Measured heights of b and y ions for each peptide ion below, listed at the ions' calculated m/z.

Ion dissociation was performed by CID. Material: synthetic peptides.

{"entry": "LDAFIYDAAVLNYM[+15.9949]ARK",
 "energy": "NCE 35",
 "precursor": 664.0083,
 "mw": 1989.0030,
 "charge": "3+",
 "mz": [229.118, 261.147, 300.155, 303.214, 342.679, 374.251, 447.224, 456.242, 521.286, 541.295, 560.308, 576.813, 634.327, 684.350, 715.858, 723.371, 772.401, 798.393, 838.398, 881.453, 909.435, 911.477, 922.456, 938.967, 980.472, 1010.545, 1079.541, 1081.582, 1152.619, 1192.625, 1306.668, 1543.794],
 "ab": [6, 1, 4, 1, 2, 1, 6, 1, 1, 2, 8, 5, 13, 2, 81, 2, 82, 1, 9, 100, 3, 1, 3, 25, 1, 1, 2, 1, 1, 1, 1, 1],
 "ann": ["b(2)", "y(4)(2+)", "b(3)", "y(2)", "y(5)(2+)", "y(3)", "b(4)", "y(7)(2+)", "y(4)", "y(9)(2+)", "b(5)", "y(10)(2+)", "y(11)(2+)", "y(5)", "y(12)(2+)", "b(6)", "y(13)(2+)", "y(6)", "b(7)", "y(15)(2+)", "b(8)", "y(7)", "b(16)(2+)", "y(16)(2+)", "b(9)", "y(8)", "b(10)", "y(9)", "y(10)", "b(11)", "b(12)", "y(13)"]}

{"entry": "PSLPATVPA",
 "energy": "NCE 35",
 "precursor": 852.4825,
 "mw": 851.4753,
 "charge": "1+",
 "mz": [298.176, 387.224, 466.266, 555.314, 567.314, 666.382, 668.398, 763.435],
 "ab": [1, 1, 4, 11, 3, 100, 3, 5],
 "ann": ["b(3)", "y(4)", "b(5)", "y(6)", "b(6)", "b(7)", "y(7)", "b(8)"]}

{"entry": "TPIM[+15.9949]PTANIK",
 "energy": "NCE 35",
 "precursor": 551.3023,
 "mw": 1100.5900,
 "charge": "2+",
 "mz": [199.108, 260.197, 312.192, 322.192, 374.240, 395.710, 445.277, 452.252, 459.227, 500.778, 546.325, 556.280, 643.377, 657.328, 728.365, 790.413, 842.408, 903.497, 955.492, 1000.550],
 "ab": [3, 1, 11, 3, 2, 9, 2, 12, 27, 49, 1, 1, 100, 1, 2, 34, 4, 14, 4, 1],
 "ann": ["b(2)", "y(2)", "b(3)", "y(6)(2+)", "y(3)", "y(7)(2+)", "y(4)", "y(8)(2+)", "b(4)", "y(9)(2+)", "y(5)", "b(5)", "y(6)", "b(6)", "b(7)", "y(7)", "b(8)", "y(8)", "b(9)", "y(9)"]}

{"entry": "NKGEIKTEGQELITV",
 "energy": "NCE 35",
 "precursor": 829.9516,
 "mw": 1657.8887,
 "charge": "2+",
 "mz": [243.145, 300.167, 332.218, 386.222, 429.209, 445.302, 450.743, 479.254, 542.293, 543.283, 559.309, 574.345, 607.804, 664.346, 670.388, 702.403, 720.888, 759.425, 771.412, 771.436, 888.467, 900.479, 957.500, 989.515, 1085.559, 1117.610, 1214.601, 1230.694, 1327.685, 1359.737, 1416.758, 1440.769],
 "ab": [1, 1, 1, 1, 5, 1, 1, 1, 15, 6, 1, 1, 2, 29, 7, 2, 100, 2, 51, 51, 1, 12, 1, 2, 6, 5, 3, 3, 5, 1, 4, 2],
 "ann": ["b(2)", "b(3)", "y(3)", "b(7)(2+)", "b(4)", "y(4)", "b(8)(2+)", "b(9)(2+)", "b(5)", "b(10)(2+)", "y(10)(2+)", "y(5)", "b(11)(2+)", "b(12)(2+)", "b(6)", "y(6)", "b(13)(2+)", "y(7)", "b(14)(2+)", "b(7)", "y(8)", "b(8)", "b(9)", "y(9)", "b(10)", "y(10)", "b(11)", "y(11)", "b(12)", "y(12)", "y(13)", "b(13)"]}

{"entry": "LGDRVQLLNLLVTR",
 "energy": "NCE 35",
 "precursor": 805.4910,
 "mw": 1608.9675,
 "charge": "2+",
 "mz": [276.167, 286.140, 375.235, 391.730, 442.241, 448.272, 471.311, 488.319, 505.293, 535.340, 541.309, 561.835, 601.403, 618.377, 662.925, 667.911, 669.368, 715.446, 718.435, 720.438, 748.949, 782.452, 828.530, 895.536, 941.614, 1009.579, 1069.673, 1122.663, 1168.741, 1235.747, 1324.842, 1334.815, 1435.863, 1439.869, 1496.891],
 "ab": [2, 1, 4, 1, 7, 1, 1, 5, 5, 1, 2, 6, 5, 1, 100, 2, 9, 14, 2, 7, 5, 9, 16, 7, 14, 9, 23, 9, 23, 12, 1, 9, 7, 1, 1],
 "ann": ["y(2)", "b(3)", "y(3)", "b(7)(2+)", "b(4)", "b(8)(2+)", "y(8)(2+)", "y(4)", "b(9)(2+)", "y(9)(2+)", "b(5)", "b(10)(2+)", "y(5)", "b(11)(2+)", "y(11)(2+)", "b(12)(2+)", "b(6)", "y(6)", "b(13)(2+)", "y(12)(2+)", "y(13)(2+)", "b(7)", "y(7)", "b(8)", "y(8)", "b(9)", "y(9)", "b(10)", "y(10)", "b(11)", "y(11)", "b(12)", "b(13)", "y(12)", "y(13)"]}

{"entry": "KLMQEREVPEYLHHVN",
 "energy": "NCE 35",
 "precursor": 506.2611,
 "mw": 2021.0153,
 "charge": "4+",
 "mz": [185.098, 187.117, 207.115, 232.129, 242.186, 251.146, 253.627, 261.470, 262.815, 305.829, 310.169, 315.668, 336.835, 338.852, 369.188, 369.858, 371.202, 373.227, 391.701, 414.217, 456.222, 458.239, 464.905, 468.571, 501.285, 506.247, 506.266, 507.774, 507.920, 551.952, 554.283, 556.300, 594.286, 597.638, 619.331, 620.821, 630.661, 631.981, 702.353, 758.895, 761.376, 782.394, 786.429, 825.405, 827.424, 890.925, 911.437, 915.472, 1008.490, 1014.540, 1240.635, 1516.783, 1521.745],
 "ab": [1, 3, 1, 8, 2, 2, 9, 1, 1, 1, 9, 3, 1, 1, 17, 6, 12, 4, 41, 4, 13, 5, 7, 5, 3, 1, 1, 1, 1, 1, 2, 9, 46, 32, 23, 60, 62, 100, 67, 11, 4, 11, 1, 11, 44, 2, 1, 1, 5, 3, 1, 1, 1],
 "ann": ["y(3)(2+)", "b(3)(2+)", "y(5)(3+)", "y(2)", "b(2)", "b(4)(2+)", "y(4)(2+)", "y(6)(3+)", "b(6)(3+)", "b(7)(3+)", "y(5)(2+)", "b(5)(2+)", "y(8)(3+)", "b(8)(3+)", "y(3)", "y(9)(3+)", "b(9)(3+)", "b(3)", "y(6)(2+)", "b(10)(3+)", "y(7)(2+)", "b(7)(2+)", "y(11)(3+)", "b(11)(3+)", "b(4)", "y(4)", "b(12)(3+)", "b(8)(2+)", "y(12)(3+)", "b(13)(3+)", "y(9)(2+)", "b(9)(2+)", "y(14)(3+)", "b(14)(3+)", "y(5)", "b(10)(2+)", "b(15)(3+)", "y(15)(3+)", "b(11)(2+)", "b(12)(2+)", "y(12)(2+)", "y(6)", "b(6)", "y(13)(2+)", "b(13)(2+)", "y(14)(2+)", "y(7)", "b(7)", "y(8)", "b(8)", "b(10)", "b(12)", "y(12)"]}

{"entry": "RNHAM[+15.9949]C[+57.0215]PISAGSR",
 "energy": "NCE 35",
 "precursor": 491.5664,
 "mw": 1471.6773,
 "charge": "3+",
 "mz": [175.119, 195.608, 204.609, 239.124, 240.127, 262.151, 271.151, 313.645, 319.172, 344.193, 390.210, 393.660, 408.210, 424.208, 442.187, 477.242, 479.247, 497.726, 498.729, 533.244, 542.245, 577.763, 590.326, 601.774, 606.274, 626.283, 649.790, 658.795, 687.378, 786.313, 847.409, 994.444, 996.450, 1065.482],
 "ab": [1, 1, 3, 1, 11, 1, 4, 32, 13, 23, 20, 70, 21, 14, 15, 100, 28, 1, 9, 23, 12, 2, 15, 6, 2, 15, 2, 1, 75, 17, 19, 2, 1, 1],
 "ann": ["y(1)", "y(4)(2+)", "b(3)(2+)", "y(5)(2+)", "b(4)(2+)", "y(2)", "b(2)", "b(5)(2+)", "y(3)", "y(7)(2+)", "y(4)", "b(6)(2+)", "b(3)", "y(8)(2+)", "b(7)(2+)", "y(5)", "b(4)", "y(9)(2+)", "b(8)(2+)", "y(10)(2+)", "b(9)(2+)", "b(10)(2+)", "y(6)", "y(11)(2+)", "b(11)(2+)", "b(5)", "b(12)(2+)", "y(12)(2+)", "y(7)", "b(6)", "y(8)", "y(9)", "b(8)", "y(10)"]}

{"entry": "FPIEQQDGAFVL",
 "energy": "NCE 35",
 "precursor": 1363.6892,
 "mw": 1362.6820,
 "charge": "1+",
 "mz": [487.255, 506.297, 615.314, 621.324, 743.372, 749.383, 858.399, 877.441, 915.421, 986.458, 1006.484, 1119.568, 1133.526, 1216.621, 1232.595],
 "ab": [7, 1, 8, 1, 16, 4, 43, 8, 1, 51, 2, 1, 59, 2, 100],
 "ann": ["b(4)", "y(5)", "b(5)", "y(6)", "b(6)", "y(7)", "b(7)", "y(8)", "b(8)", "b(9)", "y(9)", "y(10)", "b(10)", "y(11)", "b(11)"]}

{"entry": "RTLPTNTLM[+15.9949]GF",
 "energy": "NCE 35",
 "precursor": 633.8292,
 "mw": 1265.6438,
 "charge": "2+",
 "mz": [223.108, 258.156, 285.174, 370.143, 371.240, 392.719, 449.261, 468.293, 483.227, 522.779, 551.290, 569.341, 584.275, 683.383, 698.318, 784.431, 799.365, 896.418, 897.515, 1009.502, 1044.551, 1101.572],
 "ab": [13, 5, 5, 44, 88, 2, 7, 4, 16, 81, 52, 12, 17, 24, 9, 25, 3, 89, 100, 5, 38, 5],
 "ann": ["y(2)", "b(2)", "b(5)(2+)", "y(3)", "b(3)", "b(7)(2+)", "b(8)(2+)", "b(4)", "y(4)", "b(9)(2+)", "b(10)(2+)", "b(5)", "y(5)", "b(6)", "y(6)", "b(7)", "y(7)", "y(8)", "b(8)", "y(9)", "b(9)", "b(10)"]}

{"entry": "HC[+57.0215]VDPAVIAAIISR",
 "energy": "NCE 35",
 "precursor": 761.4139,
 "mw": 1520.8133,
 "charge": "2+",
 "mz": [262.151, 298.097, 372.242, 375.235, 390.179, 397.165, 457.295, 482.239, 488.319, 512.192, 517.758, 559.356, 563.335, 574.300, 609.245, 630.393, 674.358, 680.282, 692.884, 743.477, 779.350, 842.546, 892.435, 913.583, 963.472, 1010.636, 1034.509, 1125.663, 1147.593, 1224.731, 1260.677, 1347.709, 1384.762],
 "ab": [1, 17, 1, 12, 1, 5, 1, 2, 3, 41, 2, 4, 1, 1, 2, 11, 1, 2, 6, 47, 4, 4, 4, 2, 2, 100, 2, 40, 4, 49, 1, 1, 13],
 "ann": ["y(2)", "b(2)", "y(7)(2+)", "y(3)", "b(7)(2+)", "b(3)", "y(9)(2+)", "b(9)(2+)", "y(4)", "b(4)", "b(10)(2+)", "y(5)", "y(11)(2+)", "b(11)(2+)", "b(5)", "y(6)", "b(13)(2+)", "b(6)", "y(13)(2+)", "y(7)", "b(7)", "y(8)", "b(8)", "y(9)", "b(9)", "y(10)", "b(10)", "y(11)", "b(11)", "y(12)", "b(12)", "b(13)", "y(13)"]}

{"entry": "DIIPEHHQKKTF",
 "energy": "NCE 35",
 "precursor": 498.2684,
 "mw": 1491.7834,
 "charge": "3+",
 "mz": [166.086, 198.118, 229.118, 262.166, 267.134, 326.195, 342.202, 353.182, 394.724, 395.229, 439.255, 463.254, 523.324, 527.775, 549.788, 568.298, 613.836, 632.844, 651.382, 664.359, 689.385, 705.357, 788.441, 842.416, 925.500, 1054.543, 1098.569],
 "ab": [1, 1, 34, 1, 1, 1, 12, 1, 1, 2, 1, 9, 1, 2, 1, 6, 2, 100, 1, 1, 1, 1, 1, 1, 1, 1, 1],
 "ann": ["y(1)", "y(3)(2+)", "b(2)", "y(4)(2+)", "y(2)", "y(5)(2+)", "b(3)", "b(6)(2+)", "y(6)(2+)", "y(3)", "b(4)", "y(7)(2+)", "y(4)", "y(8)(2+)", "b(9)(2+)", "b(5)", "b(10)(2+)", "y(10)(2+)", "y(5)", "b(11)(2+)", "y(11)(2+)", "b(6)", "y(6)", "b(7)", "y(7)", "y(8)", "b(9)"]}

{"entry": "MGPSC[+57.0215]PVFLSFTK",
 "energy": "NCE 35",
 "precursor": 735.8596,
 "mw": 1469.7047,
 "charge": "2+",
 "mz": [248.160, 286.122, 373.154, 395.229, 421.245, 482.261, 533.185, 549.786, 593.302, 595.345, 630.237, 641.829, 670.339, 729.306, 742.413, 841.482, 876.374, 938.535, 989.458, 1076.490, 1098.565, 1185.597, 1223.559, 1282.650, 1324.606, 1339.672],
 "ab": [2, 2, 2, 5, 1, 19, 11, 5, 1, 11, 1, 100, 28, 1, 7, 2, 6, 76, 11, 3, 18, 5, 3, 2, 2, 2],
 "ann": ["y(2)", "b(3)", "b(4)", "y(3)", "y(7)(2+)", "y(4)", "b(5)", "y(9)(2+)", "y(10)(2+)", "y(5)", "b(6)", "y(11)(2+)", "y(12)(2+)", "b(7)", "y(6)", "y(7)", "b(8)", "y(8)", "b(9)", "b(10)", "y(9)", "y(10)", "b(11)", "y(11)", "b(12)", "y(12)"]}

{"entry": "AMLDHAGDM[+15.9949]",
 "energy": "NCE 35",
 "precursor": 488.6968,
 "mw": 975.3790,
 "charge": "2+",
 "mz": [166.053, 203.085, 281.080, 316.169, 320.150, 338.102, 348.660, 387.658, 406.174, 409.139, 431.196, 453.178, 546.198, 568.255, 639.292, 661.225, 696.313, 774.309, 811.340, 905.349],
 "ab": [8, 26, 5, 5, 1, 4, 1, 21, 1, 6, 3, 16, 5, 4, 7, 28, 7, 100, 20, 1],
 "ann": ["y(1)", "b(2)", "y(2)", "b(3)", "b(6)(2+)", "y(3)", "b(7)(2+)", "y(7)(2+)", "b(8)(2+)", "y(4)", "b(4)", "y(8)(2+)", "y(5)", "b(5)", "b(6)", "y(6)", "b(7)", "y(7)", "b(8)", "y(8)"]}

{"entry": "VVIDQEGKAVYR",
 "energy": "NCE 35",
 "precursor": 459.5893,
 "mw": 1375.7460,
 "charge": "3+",
 "mz": [169.595, 175.119, 199.144, 219.129, 254.648, 312.228, 318.695, 338.182, 347.206, 411.727, 427.255, 435.240, 437.251, 470.759, 475.756, 508.288, 520.293, 533.270, 555.314, 589.812, 601.824, 636.383, 639.346, 684.356, 693.404, 741.378, 822.447, 869.473, 940.510, 950.505, 1039.578, 1065.532],
 "ab": [1, 1, 22, 1, 1, 1, 1, 1, 3, 1, 2, 1, 1, 1, 4, 1, 1, 21, 1, 100, 1, 1, 10, 1, 1, 1, 1, 1, 1, 1, 1, 1],
 "ann": ["y(2)(2+)", "y(1)", "b(2)", "y(3)(2+)", "y(4)(2+)", "b(3)", "y(5)(2+)", "y(2)", "y(6)(2+)", "y(7)(2+)", "b(4)", "b(8)(2+)", "y(3)", "b(9)(2+)", "y(8)(2+)", "y(4)", "b(10)(2+)", "y(9)(2+)", "b(5)", "y(10)(2+)", "b(11)(2+)", "y(5)", "y(11)(2+)", "b(6)", "y(6)", "b(7)", "y(7)", "b(8)", "b(9)", "y(8)", "b(10)", "y(9)"]}